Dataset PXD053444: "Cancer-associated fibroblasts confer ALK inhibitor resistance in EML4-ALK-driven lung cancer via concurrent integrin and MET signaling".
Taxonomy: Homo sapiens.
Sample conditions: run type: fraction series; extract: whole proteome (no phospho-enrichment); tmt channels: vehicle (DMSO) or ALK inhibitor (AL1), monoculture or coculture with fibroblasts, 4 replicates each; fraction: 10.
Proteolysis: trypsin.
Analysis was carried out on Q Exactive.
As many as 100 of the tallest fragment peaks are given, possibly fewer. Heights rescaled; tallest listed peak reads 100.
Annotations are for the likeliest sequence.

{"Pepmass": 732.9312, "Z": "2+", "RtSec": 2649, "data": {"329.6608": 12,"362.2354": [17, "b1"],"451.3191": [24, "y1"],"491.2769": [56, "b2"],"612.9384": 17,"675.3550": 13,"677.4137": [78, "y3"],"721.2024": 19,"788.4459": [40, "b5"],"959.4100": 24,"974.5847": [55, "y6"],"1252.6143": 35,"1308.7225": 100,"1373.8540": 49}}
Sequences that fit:
- (tmtpro)-GEPSLPEK(tmtpro) (almost certain, 98%)
Modifications: a TMTpro tag on the N-terminus and a TMTpro tag on K8; Theoretical neutral mass: 1463.8481 Da; Error: -0.2 ppm; Explained intensity: 50%; Cleavages seen: 4 of 7; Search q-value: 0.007; Protein match: Tyrosine-protein phosphatase non-receptor type 1 (PTPN1, P18031); Residues: 390-397; Observed mass: 1463.848 Da; Stretches of unproven order: P3-L5, P6-E7